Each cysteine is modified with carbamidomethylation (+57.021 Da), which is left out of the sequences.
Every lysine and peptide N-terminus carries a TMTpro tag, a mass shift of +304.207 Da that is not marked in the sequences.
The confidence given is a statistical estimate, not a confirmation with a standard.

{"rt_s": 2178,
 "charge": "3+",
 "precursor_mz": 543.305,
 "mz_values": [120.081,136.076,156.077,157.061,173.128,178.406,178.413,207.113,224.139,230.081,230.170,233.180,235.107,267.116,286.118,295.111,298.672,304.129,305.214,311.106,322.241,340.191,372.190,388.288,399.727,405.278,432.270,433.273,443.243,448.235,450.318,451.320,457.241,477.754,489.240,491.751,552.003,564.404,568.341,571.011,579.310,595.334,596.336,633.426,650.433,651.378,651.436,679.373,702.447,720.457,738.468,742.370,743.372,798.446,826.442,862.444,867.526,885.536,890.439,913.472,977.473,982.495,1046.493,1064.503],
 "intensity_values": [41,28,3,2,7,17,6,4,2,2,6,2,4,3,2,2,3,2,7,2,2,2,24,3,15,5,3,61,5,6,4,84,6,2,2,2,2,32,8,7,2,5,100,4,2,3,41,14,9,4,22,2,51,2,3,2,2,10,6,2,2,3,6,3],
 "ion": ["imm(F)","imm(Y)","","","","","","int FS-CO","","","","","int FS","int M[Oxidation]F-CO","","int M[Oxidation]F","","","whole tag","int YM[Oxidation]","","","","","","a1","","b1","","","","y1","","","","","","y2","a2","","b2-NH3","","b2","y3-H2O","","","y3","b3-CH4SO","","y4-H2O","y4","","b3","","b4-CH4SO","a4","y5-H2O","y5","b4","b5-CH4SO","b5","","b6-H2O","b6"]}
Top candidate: QYM[Oxidation]FSSLK (confidence 0.99)
PTMs: oxidation on M3
Calculated monoisotopic mass: 1626.8937 Da
Matched intensity: 77%
Bonds covered: 7 of 7
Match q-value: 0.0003
Source protein: X-ray repair cross-complementing protein 5 (XRCC5, P13010)
Observed mass: 1626.893 Da

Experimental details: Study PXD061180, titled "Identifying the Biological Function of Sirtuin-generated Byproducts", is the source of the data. The sample was sourced from Homo sapiens. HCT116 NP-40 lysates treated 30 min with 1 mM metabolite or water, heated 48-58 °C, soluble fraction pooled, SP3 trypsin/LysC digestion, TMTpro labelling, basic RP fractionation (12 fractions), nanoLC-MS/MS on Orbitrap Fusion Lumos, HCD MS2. Experimental condition: strain: HCT116; material: cell lysate; extract: soluble fraction after 48-58 °C heat gradient; multiplexed treatments: water control, O-acetyl-ADP-ribose, ADP-ribose, nicotinamide, NAD, AMP (1 mM each). Enzymatic digestion was performed using trypsin. Which instrument and fragmentation? Orbitrap Fusion Lumos and HCD.